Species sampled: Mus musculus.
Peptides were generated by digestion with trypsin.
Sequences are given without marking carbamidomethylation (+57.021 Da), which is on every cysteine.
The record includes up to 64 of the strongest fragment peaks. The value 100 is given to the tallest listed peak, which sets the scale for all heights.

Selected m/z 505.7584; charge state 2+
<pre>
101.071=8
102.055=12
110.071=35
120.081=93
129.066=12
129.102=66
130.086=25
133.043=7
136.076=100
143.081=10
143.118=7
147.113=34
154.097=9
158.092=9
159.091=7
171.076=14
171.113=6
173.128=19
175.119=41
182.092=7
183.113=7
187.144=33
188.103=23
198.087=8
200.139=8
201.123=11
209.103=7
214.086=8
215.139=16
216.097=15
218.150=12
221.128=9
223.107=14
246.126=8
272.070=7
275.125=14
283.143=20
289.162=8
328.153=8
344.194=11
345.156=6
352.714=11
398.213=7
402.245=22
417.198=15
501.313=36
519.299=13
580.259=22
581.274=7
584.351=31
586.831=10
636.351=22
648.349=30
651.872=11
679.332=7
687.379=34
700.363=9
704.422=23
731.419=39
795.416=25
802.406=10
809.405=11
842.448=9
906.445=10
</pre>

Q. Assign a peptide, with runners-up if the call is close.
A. NTFM[+15.9949]VLNR - confident, 99%

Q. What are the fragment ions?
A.
y1 175.119
y2 289.162
y3 402.245
y4 501.313
y5 648.349
y6 795.416
y6^2 398.213
b2 216.097
y1-17 158.092
y5-64 584.351
y6-64 731.419
b2-18 198.087
b3-18 345.156
a2 188.103
Imm-F 120.081

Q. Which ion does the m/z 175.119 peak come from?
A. Identity of m/z 175.119: y1 - the last residue (R), charge 1+.

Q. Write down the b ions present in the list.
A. b2.

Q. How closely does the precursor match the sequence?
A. The calculated value is m/z 505.7580, and the resulting error is +0.7 ppm.